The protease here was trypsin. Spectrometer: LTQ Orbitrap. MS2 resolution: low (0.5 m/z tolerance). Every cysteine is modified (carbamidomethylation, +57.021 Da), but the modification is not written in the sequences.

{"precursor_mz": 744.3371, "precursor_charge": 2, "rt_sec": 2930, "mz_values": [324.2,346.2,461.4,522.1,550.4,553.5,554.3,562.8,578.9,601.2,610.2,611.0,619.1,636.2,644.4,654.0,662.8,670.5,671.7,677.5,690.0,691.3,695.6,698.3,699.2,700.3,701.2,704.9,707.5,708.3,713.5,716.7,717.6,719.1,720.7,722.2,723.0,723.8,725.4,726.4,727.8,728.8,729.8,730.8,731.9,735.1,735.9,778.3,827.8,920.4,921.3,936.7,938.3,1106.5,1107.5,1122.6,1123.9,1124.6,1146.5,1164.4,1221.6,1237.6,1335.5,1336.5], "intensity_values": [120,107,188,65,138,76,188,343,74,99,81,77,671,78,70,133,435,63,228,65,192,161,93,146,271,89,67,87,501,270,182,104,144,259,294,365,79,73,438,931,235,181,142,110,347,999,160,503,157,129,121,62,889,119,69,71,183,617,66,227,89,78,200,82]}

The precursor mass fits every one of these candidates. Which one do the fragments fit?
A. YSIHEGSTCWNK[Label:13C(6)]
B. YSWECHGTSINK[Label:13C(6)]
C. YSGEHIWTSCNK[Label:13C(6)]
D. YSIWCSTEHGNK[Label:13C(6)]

YSIWCSTEHGNK[Label:13C(6)], choice D.

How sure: 99%
Peak identities: 324.2 = y3, 461.4 = y4, 691.3 = y6, 778.3 = y7, 938.3 = y8, 1124.6 = y9, 562.8 = y9(2+), 1237.6 = y10, 619.1 = y10(2+), 662.8 = y11(2+), 550.4 = b4, 1164.4 = b9, 1221.6 = b10, 1335.5 = b11, 920.4 = y8-H2O, 1106.5 = y9-H2O, 1146.5 = b9-H2O, 522.1 = a4, 346.2 = b3-H2O or y6(2+), 735.1 = precursor-H2O(2+), 1336.5 = b11 13C